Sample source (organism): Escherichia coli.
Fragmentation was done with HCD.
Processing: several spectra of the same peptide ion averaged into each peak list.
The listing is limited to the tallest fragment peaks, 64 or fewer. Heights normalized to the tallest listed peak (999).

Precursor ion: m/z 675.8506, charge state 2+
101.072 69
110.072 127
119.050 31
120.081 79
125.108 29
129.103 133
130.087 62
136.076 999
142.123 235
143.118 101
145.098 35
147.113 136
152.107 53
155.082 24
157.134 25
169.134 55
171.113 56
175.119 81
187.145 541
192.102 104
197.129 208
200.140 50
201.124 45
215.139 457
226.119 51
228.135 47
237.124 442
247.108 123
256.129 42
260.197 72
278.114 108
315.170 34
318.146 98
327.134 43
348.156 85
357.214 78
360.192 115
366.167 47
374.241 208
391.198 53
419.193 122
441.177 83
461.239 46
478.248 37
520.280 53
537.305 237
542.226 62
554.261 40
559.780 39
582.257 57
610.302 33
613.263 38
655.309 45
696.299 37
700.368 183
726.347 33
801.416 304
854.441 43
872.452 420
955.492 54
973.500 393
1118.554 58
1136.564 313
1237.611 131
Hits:
- ITYTATYYNIK	99%
Modifications: none
Molecular formula: C64H95N13O19
Cleavages seen: 10 of 10
Order taken from the database: none
Fragment ions: 129.103 y1-H2O, 130.087 y1-NH3, 136.076 immonium Y, 147.113 y1, 187.145 a2, 197.129 b2-H2O, 200.140 int NI-CO, 215.139 b2, 228.135 int NI, 260.197 y2, 278.114 int YN, 327.134 int YY, 348.156 int TYT-H2O, 357.214 y3-NH3, 360.192 b3-H2O, 366.167 int TYT, 374.241 y3, 391.198 int YNI, 441.177 int YYN, 461.239 b4-H2O, 478.248 y8-H2O++, 520.280 y4-NH3, 537.305 y4, 542.226 int TYYN, 554.261 int YYNI, 559.780 y9-H2O++, 610.302 y10-H2O++, 700.368 y5, 801.416 y6, 854.441 y7-H2O, 872.452 y7, 955.492 y8-H2O, 973.500 y8, 1118.554 y9-H2O, 1136.564 y9, 1237.611 y10